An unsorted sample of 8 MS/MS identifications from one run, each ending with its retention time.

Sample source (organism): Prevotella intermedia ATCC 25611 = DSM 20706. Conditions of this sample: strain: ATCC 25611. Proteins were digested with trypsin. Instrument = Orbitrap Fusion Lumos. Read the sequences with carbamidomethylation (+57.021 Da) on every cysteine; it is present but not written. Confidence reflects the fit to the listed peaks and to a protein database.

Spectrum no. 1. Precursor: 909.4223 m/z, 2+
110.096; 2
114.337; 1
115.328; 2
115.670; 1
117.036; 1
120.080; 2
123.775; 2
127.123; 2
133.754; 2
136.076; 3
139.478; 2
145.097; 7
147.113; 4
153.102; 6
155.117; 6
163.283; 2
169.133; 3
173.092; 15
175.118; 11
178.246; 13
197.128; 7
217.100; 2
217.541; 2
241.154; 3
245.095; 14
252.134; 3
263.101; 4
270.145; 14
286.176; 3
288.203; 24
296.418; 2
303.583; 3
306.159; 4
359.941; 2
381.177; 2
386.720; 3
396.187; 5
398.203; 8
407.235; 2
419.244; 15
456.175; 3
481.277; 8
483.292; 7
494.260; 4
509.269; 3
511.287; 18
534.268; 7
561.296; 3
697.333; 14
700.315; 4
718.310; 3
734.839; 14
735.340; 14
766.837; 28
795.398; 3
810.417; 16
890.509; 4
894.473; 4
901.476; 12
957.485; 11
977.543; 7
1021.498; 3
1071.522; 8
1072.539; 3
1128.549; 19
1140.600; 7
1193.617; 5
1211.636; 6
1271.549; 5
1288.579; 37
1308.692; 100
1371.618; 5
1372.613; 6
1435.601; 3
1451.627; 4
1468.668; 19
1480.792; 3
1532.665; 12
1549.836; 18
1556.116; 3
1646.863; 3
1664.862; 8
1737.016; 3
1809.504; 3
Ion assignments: 120.080 [F immonium], 136.076 [Y immonium], 145.097 [a2], 173.092 [b2], 175.118 [y1], 286.176 [b3], 306.159 [y2], 419.244 [y3], 534.268 [y4], 697.333 [y5], 718.310 [y11^2+], 734.839 [y12-CH4SO^2+], 735.340 [y12-CH4SO^2+ isotope], 766.837 [y12^2+], 810.417 [y6], 957.485 [y7], 1071.522 [y8], 1128.549 [y9], 1271.549 [y10-NH3], 1288.579 [y10], 1371.618 [y11-CH4SO], 1372.613 [y11-CH4SO isotope], 1468.668 [y12-CH4SO], 1532.665 [y12]
What it could be: {"TALPM(ox)CGNFIYDLMR": "99%"}
Eluted at 51.1 min

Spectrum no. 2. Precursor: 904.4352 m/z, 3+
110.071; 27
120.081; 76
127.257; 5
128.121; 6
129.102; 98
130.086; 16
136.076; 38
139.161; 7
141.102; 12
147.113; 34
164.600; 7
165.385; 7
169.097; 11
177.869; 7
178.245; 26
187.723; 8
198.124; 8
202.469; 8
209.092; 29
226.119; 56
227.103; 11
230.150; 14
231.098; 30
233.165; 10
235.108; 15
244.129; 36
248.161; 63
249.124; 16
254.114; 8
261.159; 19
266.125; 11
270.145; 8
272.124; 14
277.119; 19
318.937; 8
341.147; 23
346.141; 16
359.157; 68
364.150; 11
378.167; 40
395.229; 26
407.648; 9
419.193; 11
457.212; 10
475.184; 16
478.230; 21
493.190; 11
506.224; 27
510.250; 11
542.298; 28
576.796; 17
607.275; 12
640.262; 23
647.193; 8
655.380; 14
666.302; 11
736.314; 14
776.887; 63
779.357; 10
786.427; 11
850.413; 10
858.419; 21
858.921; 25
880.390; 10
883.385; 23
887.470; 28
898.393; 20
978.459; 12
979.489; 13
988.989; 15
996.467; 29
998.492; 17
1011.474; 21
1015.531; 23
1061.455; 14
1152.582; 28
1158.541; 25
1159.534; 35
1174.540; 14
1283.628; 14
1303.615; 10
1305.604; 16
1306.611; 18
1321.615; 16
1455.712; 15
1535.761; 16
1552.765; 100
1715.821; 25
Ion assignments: 110.071 [H immonium], 120.081 [F immonium], 129.102 [y1-H2O], 130.086 [y1-NH3], 136.076 [Y immonium], 141.102 [internal-PA-CO], 147.113 [y1], 169.097 [internal-PA], 226.119 [b2-H2O], 227.103 [b2-NH3], 230.150 [y2-H2O], 231.098 [internal-TE], 233.165 [internal-FI-CO], 244.129 [b2], 248.161 [y2], 249.124 [internal-FT], 261.159 [internal-FI], 266.125 [internal-HQ], 270.145 [internal-PAT], 277.119 [internal-EF], 341.147 [b3-H2O], 346.141 [internal-DFT-H2O], 359.157 [b3], 364.150 [internal-DFT], 378.167 [internal-FTE], 395.229 [y3], 478.230 [a4], 493.190 [internal-DFTE], 506.224 [b4], 542.298 [y4], 576.796 [y9^2+], 607.275 [b5], 655.380 [y5], 666.302 [internal-PATMHQ], 736.314 [b6], 776.887 [y13^2+], 786.427 [y6], 858.419 [y14^2+], 858.921 [y14^2+ isotope], 883.385 [b7], 887.470 [y7], 978.459 [b8-H2O], 979.489 [y16-H2O^2+], 996.467 [b8], 998.492 [y8-NH3], 1015.531 [y8], 1152.582 [y9], 1159.534 [b9], 1283.628 [y10], 1455.712 [y12], 1552.765 [y13], 1715.821 [y14]
What it could be: {"DKDFTEFIYPATMHQTMLFFTK": "99%"}
Eluted at 51.7 min

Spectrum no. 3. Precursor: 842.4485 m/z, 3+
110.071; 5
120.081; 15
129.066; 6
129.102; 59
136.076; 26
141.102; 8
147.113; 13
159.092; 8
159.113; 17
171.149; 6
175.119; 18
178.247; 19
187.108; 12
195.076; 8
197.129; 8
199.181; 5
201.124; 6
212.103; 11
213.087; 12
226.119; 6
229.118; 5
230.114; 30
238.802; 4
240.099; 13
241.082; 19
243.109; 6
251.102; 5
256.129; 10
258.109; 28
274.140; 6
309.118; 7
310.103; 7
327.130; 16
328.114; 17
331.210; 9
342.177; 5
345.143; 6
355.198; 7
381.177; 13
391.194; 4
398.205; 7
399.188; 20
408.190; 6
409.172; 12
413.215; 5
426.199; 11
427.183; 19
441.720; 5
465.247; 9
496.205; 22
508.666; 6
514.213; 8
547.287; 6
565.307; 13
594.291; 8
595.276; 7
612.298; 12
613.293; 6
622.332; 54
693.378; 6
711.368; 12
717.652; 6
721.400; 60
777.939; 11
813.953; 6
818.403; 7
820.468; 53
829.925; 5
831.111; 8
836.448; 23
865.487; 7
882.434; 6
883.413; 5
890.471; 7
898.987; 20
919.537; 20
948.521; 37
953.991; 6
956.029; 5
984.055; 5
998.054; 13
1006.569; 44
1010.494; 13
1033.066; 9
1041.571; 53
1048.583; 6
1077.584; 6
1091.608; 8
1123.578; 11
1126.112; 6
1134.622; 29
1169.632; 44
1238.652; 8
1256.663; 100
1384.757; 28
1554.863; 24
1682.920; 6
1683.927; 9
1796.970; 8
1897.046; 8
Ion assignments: 120.081 [F immonium], 129.066 [internal-GA], 136.076 [Y immonium], 159.113 [internal-SV-CO], 175.119 [y1], 187.108 [internal-SV], 230.114 [a2], 240.099 [b2-H2O], 241.082 [b2-NH3], 243.109 [internal-NGA], 251.102 [internal-SY], 256.129 [internal-SVS-H2O], 258.109 [b2], 274.140 [internal-SVS], 327.130 [b3-H2O], 328.114 [b3-NH3], 331.210 [y3], 342.177 [internal-VNGA], 345.143 [b3], 426.199 [b4-H2O], 427.183 [b4-NH3], 514.213 [b5-NH3], 565.307 [y5], 612.298 [b6-H2O], 622.332 [y6], 711.368 [b7-H2O], 721.400 [y7], 777.939 [y15^2+], 820.468 [y8], 836.448 [p-H2O^3+], 882.434 [b9-H2O], 883.413 [b9-NH3], 890.471 [y18-NH3^2+], 898.987 [y18^2+], 919.537 [y9], 948.521 [y19^2+], 998.054 [y20^2+], 1006.569 [y10], 1010.494 [b11-H2O], 1033.066 [y21-NH3^2+], 1041.571 [y21^2+], 1123.578 [b12-H2O], 1126.112 [y23-NH3^2+], 1134.622 [y23^2+], 1169.632 [y11], 1238.652 [y12-H2O], 1256.663 [y12], 1384.757 [y13], 1554.863 [y15], 1682.920 [y17], 1683.927 [y17 isotope], 1796.970 [y18]
What it could be: {"QESVSVVNGAGLKSYSVVVGSFGVR": "99%"}
Eluted at 44.4 min

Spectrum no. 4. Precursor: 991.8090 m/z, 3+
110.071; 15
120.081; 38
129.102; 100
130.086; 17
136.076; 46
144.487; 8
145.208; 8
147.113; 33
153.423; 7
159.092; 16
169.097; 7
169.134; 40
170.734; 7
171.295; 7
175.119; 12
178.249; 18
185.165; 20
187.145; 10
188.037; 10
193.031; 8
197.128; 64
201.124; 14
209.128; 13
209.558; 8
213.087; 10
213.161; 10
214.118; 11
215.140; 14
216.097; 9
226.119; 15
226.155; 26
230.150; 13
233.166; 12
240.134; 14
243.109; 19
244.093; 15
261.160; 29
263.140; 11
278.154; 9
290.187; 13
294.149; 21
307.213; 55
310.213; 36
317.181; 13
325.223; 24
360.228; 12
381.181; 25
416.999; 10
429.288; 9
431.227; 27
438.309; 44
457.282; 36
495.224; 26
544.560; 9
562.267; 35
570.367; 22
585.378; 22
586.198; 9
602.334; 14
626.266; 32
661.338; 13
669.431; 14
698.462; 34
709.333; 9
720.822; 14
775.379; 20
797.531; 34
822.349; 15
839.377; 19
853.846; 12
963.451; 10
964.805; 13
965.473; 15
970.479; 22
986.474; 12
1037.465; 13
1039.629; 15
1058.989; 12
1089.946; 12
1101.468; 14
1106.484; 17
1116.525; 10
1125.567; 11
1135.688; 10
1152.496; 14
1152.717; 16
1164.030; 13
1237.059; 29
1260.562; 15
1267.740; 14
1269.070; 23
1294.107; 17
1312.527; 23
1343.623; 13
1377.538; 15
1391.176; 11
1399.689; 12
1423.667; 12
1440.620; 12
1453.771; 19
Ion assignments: 120.081 [F immonium], 129.102 [y1-H2O], 130.086 [y1-NH3], 147.113 [y1], 209.128 [b2-NH3], 226.155 [b2], 230.150 [y2-CH4SO], 294.149 [y2], 307.213 [b3-H2O], 310.213 [internal-PVI], 317.181 [y3-CH4SO], 325.223 [b3], 360.228 [internal-VIF], 381.181 [y3], 431.227 [y4-CH4SO], 438.309 [b4], 457.282 [internal-PVIF], 495.224 [y4], 562.267 [y5-CH4SO], 570.367 [internal-PVIFL], 585.378 [b5], 626.266 [y5], 661.338 [y6-CH4SO], 669.431 [internal-PVIFLV], 698.462 [b6], 775.379 [y7-CH4SO], 797.531 [b7], 822.349 [y7-NH3], 839.377 [y7], 853.846 [y14^2+], 970.479 [p-CH4SO^3+], 1039.629 [b9], 1101.468 [y9], 1135.688 [b10-NH3], 1152.496 [y10-CH4SO], 1152.717 [b10], 1267.740 [b11], 1312.527 [y11-CH4SO], 1440.620 [y12-CH4SO]
What it could be: {"KPVIFLVNQLDSDKCDFDNVMNSM(ox)K": "98%"}
Eluted at 43.5 min

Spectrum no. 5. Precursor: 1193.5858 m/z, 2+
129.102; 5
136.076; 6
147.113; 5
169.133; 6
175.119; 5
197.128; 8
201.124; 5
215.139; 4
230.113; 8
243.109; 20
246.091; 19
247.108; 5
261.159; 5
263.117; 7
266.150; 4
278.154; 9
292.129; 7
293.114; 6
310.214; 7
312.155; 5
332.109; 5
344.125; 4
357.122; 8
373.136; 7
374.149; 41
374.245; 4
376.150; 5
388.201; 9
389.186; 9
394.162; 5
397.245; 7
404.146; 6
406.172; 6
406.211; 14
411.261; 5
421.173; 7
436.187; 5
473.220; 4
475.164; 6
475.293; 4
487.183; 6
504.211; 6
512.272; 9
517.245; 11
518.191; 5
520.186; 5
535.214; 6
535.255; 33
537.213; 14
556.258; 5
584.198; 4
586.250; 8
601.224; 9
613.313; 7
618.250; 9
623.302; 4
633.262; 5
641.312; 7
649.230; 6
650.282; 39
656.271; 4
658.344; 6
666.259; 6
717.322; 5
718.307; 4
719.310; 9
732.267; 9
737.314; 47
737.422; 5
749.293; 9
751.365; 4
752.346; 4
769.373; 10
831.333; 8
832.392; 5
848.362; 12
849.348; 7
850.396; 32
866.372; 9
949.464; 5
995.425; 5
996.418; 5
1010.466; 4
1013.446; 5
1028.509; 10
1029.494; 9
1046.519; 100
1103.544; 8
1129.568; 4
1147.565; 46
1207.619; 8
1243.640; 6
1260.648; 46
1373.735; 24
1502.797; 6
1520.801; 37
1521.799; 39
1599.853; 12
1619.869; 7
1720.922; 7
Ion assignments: 129.102 [y1-H2O], 136.076 [Y immonium], 147.113 [y1], 169.133 [internal-PV-CO], 197.128 [internal-PV], 201.124 [internal-TV], 215.139 [internal-LT], 243.109 [internal-NQ], 246.091 [b2], 261.159 [internal-FI], 278.154 [y2], 292.129 [internal-QY], 293.114 [internal-YE], 310.214 [internal-PVL], 332.109 [internal-SDE], 357.122 [b3-NH3], 373.136 [internal-DEQ], 374.149 [b3], 374.245 [internal-FIL], 376.150 [internal-YET-H2O], 388.201 [y3-H2O], 389.186 [y3-NH3], 394.162 [internal-YET], 397.245 [internal-PVLS], 406.172 [internal-NQY], 406.211 [y3], 411.261 [internal-LTPV], 421.173 [internal-QYE], 475.293 [internal-FILT], 512.272 [internal-PVLSD], 517.245 [y4-H2O], 520.186 [b4-NH3], 535.214 [internal-NQYE], 535.255 [y4], 537.213 [b4], 641.312 [internal-PVLSDE], 649.230 [b5-NH3], 650.282 [y5], 666.259 [b5], 737.314 [y6], 749.293 [b6-H2O], 832.392 [y7-H2O], 848.362 [b7-H2O], 849.348 [b7-NH3], 850.396 [y7], 866.372 [b7], 949.464 [y8], 995.425 [b8-H2O], 996.418 [b8-NH3], 1013.446 [b8], 1028.509 [y9-H2O], 1029.494 [y9-NH3], 1046.519 [y9], 1147.565 [y10], 1260.648 [y11], 1373.735 [y12], 1502.797 [y13-H2O], 1520.801 [y13], 1521.799 [y13 isotope], 1619.869 [y14], 1720.922 [y15]
What it could be: {"MNQYETVFILTPVLSDEQMK": "99%"}
Eluted at 55.7 min

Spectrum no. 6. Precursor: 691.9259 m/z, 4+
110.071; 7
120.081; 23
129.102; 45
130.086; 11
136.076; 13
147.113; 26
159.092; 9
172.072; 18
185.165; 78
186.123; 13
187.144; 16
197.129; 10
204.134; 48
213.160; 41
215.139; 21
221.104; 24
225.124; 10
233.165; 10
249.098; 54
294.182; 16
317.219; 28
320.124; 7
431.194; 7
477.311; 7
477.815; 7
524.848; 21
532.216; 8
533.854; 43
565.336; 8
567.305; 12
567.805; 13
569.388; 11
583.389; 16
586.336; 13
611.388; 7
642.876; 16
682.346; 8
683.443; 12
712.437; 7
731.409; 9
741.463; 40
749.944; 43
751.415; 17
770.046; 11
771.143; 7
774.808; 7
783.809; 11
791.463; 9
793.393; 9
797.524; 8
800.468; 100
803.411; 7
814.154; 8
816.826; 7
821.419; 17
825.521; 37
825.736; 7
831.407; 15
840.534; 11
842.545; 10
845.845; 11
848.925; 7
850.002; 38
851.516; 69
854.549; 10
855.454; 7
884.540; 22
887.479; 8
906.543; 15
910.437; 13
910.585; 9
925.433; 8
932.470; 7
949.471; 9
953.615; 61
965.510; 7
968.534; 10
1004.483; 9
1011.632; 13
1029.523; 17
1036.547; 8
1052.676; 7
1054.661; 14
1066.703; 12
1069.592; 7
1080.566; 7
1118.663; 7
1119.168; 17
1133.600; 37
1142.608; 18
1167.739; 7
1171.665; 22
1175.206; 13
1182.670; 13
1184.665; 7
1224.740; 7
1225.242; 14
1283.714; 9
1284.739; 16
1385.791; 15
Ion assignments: 129.102 [y1-H2O], 130.086 [y1-NH3], 147.113 [y1], 185.165 [a2], 186.123 [y2-H2O], 187.144 [internal-TL-CO], 197.129 [internal-TL-H2O], 204.134 [y2], 213.160 [b2], 215.139 [internal-TL], 317.219 [y3], 477.311 [b8^2+], 477.815 [b8^2+ isotope], 524.848 [b9-H2O^2+], 533.854 [b9^2+], 583.389 [b10^2+], 586.336 [y11^2+], 611.388 [b5], 642.876 [y12^2+], 683.443 [y7], 712.437 [b6], 749.944 [y14^2+], 783.809 [b21^3+], 791.463 [y15-H2O^2+], 797.524 [b14^2+], 800.468 [y15^2+], 816.826 [b22^3+], 825.521 [b7], 850.002 [y16^2+], 851.516 [y23^3+], 884.540 [y24^3+], 906.543 [y17^2+], 910.585 [y9], 953.615 [b8], 1011.632 [y10], 1066.703 [b9], 1118.663 [b20^2+], 1119.168 [b20^2+ isotope], 1171.665 [y11], 1175.206 [b21^2+], 1224.740 [b22^2+], 1225.242 [b22^2+ isotope], 1284.739 [y12], 1385.791 [y13]
What it could be: {"IVIERTLKLVTITICTARPGIVIGK": "99%"}
Eluted at 46.7 min

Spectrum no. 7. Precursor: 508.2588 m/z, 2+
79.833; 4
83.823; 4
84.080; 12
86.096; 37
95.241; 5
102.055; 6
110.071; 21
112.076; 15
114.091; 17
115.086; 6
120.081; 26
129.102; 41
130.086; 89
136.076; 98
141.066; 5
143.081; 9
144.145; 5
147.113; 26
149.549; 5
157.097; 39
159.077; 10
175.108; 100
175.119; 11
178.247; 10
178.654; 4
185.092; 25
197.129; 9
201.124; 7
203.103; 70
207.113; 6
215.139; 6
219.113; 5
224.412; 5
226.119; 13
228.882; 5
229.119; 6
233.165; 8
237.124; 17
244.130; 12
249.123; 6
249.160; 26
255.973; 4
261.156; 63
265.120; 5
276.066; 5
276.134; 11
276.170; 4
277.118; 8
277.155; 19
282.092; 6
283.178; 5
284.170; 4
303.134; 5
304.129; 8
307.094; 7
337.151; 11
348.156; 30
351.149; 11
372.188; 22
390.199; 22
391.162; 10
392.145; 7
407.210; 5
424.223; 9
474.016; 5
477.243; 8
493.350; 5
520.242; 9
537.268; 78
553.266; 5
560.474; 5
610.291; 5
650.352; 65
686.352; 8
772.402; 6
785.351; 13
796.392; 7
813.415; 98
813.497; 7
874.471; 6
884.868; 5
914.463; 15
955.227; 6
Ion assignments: 84.080 [K-NH3 immonium], 86.096 [L/I immonium], 102.055 [E immonium], 120.081 [F immonium], 129.102 [y1-H2O], 130.086 [y1-NH3], 136.076 [Y immonium], 147.113 [y1], 175.108 [a2], 185.092 [b2-H2O], 203.103 [b2], 237.124 [internal-TY-CO], 244.130 [y2-NH3], 249.123 [internal-FE-CO], 249.160 [internal-YL-CO], 261.156 [y2], 265.120 [internal-TY], 277.118 [internal-FE], 277.155 [internal-YL], 348.156 [b3-H2O], 372.188 [y3-H2O], 390.199 [y3], 391.162 [internal-FEN], 407.210 [y6^2+], 424.223 [internal-YLF], 520.242 [y4-NH3], 537.268 [y4], 553.266 [internal-YLFE], 650.352 [y5], 796.392 [y6-NH3], 813.415 [y6], 914.463 [y7]
What it could be: {"TTYLFENK": "99%"}
Eluted at 29.5 min

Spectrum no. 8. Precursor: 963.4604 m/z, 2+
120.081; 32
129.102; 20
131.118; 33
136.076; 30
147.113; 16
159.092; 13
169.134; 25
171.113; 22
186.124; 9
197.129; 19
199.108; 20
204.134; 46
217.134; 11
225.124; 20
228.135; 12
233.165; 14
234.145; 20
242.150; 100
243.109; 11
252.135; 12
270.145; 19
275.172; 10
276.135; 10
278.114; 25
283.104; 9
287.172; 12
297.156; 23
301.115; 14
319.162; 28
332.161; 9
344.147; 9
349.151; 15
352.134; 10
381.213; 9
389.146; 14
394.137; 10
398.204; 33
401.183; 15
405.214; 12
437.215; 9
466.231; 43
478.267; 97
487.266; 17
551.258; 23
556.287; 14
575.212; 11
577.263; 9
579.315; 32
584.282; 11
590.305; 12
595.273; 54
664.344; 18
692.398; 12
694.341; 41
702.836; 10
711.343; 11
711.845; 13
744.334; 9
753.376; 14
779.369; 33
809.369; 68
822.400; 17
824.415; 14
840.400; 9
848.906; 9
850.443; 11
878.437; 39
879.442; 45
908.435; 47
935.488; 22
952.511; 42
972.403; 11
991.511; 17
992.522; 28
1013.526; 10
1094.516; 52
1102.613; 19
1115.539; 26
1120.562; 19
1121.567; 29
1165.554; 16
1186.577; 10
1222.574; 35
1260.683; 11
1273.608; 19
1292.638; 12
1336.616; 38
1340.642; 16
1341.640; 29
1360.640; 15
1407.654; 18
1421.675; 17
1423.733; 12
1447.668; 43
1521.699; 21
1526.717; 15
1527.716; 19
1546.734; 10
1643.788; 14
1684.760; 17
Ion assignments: 120.081 [F immonium], 129.102 [y1-H2O], 136.076 [Y immonium], 147.113 [y1], 159.092 [W immonium], 186.124 [y2-H2O], 204.134 [y2], 225.124 [b2-NH3], 242.150 [b2], 243.109 [internal-ANG], 319.162 [y3], 344.147 [internal-DVE], 349.151 [internal-YNA], 401.183 [internal-WVD], 405.214 [b3], 466.231 [y4], 577.263 [y5-H2O], 595.273 [y5], 694.341 [y6], 744.334 [b7-NH3], 809.369 [y7], 908.435 [y8], 1094.516 [y9], 1165.554 [y10], 1222.574 [y11], 1336.616 [y12], 1407.654 [y13], 1521.699 [y14], 1684.760 [y15]
What it could be: {"LQYNANGAWVDVEFDGK": "90%"}
Eluted at 44.9 min